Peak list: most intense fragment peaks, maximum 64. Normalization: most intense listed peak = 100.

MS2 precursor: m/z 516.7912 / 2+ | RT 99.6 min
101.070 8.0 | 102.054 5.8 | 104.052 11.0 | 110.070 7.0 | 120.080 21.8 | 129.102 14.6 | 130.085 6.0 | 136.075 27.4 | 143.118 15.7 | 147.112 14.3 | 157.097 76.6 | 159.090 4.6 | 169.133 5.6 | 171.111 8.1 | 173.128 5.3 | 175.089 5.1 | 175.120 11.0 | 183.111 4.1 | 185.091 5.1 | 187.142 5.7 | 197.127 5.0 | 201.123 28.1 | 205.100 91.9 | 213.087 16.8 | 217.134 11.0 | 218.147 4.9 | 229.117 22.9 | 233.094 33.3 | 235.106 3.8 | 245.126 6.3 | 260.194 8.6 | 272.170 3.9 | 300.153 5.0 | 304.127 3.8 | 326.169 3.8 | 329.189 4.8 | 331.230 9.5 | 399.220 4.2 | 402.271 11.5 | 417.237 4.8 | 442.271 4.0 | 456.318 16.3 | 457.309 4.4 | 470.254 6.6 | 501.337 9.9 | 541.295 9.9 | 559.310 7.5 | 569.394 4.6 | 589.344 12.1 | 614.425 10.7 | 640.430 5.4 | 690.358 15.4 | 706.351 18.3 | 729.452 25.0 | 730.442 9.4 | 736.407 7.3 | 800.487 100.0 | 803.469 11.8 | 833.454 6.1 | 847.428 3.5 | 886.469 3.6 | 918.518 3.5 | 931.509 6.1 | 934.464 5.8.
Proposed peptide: TMADLVAALK - confident, 99%
Mods: none; Precursor mass error: -0.6 ppm; Bond coverage: 8 of 9; Precursor neutral mass: 1031.568 Da
Peak identities: 104.05 [immonium M], 129.10 [y1-H2O], 130.09 [y1-NH3], 147.11 [y1], 205.10 [a2], 233.09 [b2], 260.19 [y2], 300.15 [int(ADL)], 304.13 [b3], 331.23 [y3], 399.22 [int(ADLV)], 402.27 [y4], 501.34 [y5], 614.43 [y6], 729.45 [y7], 800.49 [y8], 886.47 [b9]

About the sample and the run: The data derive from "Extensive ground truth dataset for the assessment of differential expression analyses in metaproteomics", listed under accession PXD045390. The protease used was trypsin. Fragmentation: HCD; instrument: Orbitrap Exploris 480.